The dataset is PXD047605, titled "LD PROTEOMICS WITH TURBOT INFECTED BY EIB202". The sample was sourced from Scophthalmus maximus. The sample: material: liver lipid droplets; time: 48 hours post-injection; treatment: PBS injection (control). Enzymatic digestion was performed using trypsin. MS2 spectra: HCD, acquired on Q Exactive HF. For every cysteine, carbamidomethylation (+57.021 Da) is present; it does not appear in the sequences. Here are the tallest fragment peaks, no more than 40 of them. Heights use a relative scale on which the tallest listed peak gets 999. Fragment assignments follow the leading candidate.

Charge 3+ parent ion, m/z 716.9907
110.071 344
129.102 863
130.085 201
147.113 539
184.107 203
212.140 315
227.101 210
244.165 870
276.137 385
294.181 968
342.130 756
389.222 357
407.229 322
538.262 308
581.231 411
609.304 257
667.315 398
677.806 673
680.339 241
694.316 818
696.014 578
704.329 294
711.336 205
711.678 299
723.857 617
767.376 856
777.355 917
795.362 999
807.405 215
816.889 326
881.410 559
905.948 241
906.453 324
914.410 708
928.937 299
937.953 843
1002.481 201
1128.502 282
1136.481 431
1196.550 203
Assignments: y1 +K (147.11) | y2 +P (244.17) | y3 +Y (407.23) | y4 +M (538.26) | y5 +A (609.30) | y6 +A (680.34) | y7 +S (767.38) | y8 +M(ox) (914.41) | y10 +DV (1128.50) | y12^2 +PE (677.81) | b6 (581.23) | b7 +I (694.32) | b8 +T (795.36) | b11 +PED (1136.48) | y1-18 (129.10) | y1-17 (130.09) | b8-18 (777.36) | int PE (227.10) | int PED (342.13) | imm. H (110.07)
Likeliest peptide: AAHGDEITPEDVM(ox)SAAMYPK 0.99
Molecular formula: C91H141N23O33S2 | Mass error: -0.0 ppm | Intensity explained: 58% | Bond coverage: 13 of 19 | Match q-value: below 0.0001 | Stretches of unproven order: A1-E6, P9-E10